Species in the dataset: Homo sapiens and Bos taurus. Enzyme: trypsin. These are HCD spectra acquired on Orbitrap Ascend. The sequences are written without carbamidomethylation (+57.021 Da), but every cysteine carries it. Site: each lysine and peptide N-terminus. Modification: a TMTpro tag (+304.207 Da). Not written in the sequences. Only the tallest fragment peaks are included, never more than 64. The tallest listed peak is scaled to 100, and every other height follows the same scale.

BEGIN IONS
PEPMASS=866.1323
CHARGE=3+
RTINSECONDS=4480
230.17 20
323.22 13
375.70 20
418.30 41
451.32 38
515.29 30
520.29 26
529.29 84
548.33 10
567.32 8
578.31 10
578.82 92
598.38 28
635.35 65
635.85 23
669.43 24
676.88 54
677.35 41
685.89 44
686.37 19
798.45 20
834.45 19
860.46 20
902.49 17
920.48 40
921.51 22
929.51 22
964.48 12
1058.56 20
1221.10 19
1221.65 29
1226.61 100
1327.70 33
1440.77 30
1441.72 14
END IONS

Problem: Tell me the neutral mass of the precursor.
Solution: From (m/z − 1.00728) × 3 we get 2595.375 Da.

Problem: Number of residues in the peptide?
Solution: It contains 18 residues.

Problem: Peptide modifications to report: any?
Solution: None to report.

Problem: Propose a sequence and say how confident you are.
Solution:
1) LPNFGSHVLTPAEMEAFK - 0.99

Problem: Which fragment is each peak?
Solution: 418.30 b1, 451.32 y1, 520.29 b7-H2O^2+, 529.29 b7^2+, 578.82 b8^2+, 598.38 y2, 635.35 b9^2+, 669.43 y3, 676.88 b10-H2O^2+, 685.89 b10^2+, 798.45 y4, 834.45 b13^2+, 860.46 prec-NH3^3+, 902.49 b6-H2O, 929.51 y5, 964.48 b15^2+, 1058.56 y6, 1226.61 y8, 1327.70 y9, 1440.77 y10

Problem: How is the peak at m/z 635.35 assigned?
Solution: m/z: 635.35 | Ion: b9^2+ | Description: the first 9 residues (LPNFGSHVL), charge 2+

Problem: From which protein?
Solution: GTPase-activating protein and VPS9 domain-containing protein 1 (GAPVD1, Q14C86, Homo sapiens), residues 871 to 888.